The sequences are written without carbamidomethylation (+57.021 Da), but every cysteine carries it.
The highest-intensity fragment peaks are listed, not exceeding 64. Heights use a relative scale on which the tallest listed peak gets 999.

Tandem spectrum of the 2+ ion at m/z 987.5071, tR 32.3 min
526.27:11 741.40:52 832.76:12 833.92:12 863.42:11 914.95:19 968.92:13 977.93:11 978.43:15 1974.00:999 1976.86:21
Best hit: HAVAFSKPLVDEQQNYK, probability 60%; or something unlisted, probability 40%
Peak assignments: 1974.00 [parent], 741.40 [b7], 833.92 [y14++], 526.27 [b5]

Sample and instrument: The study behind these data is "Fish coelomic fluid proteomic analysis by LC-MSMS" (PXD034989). For digestion, trypsin was used. What were the spectra measured on? timsTOF Pro.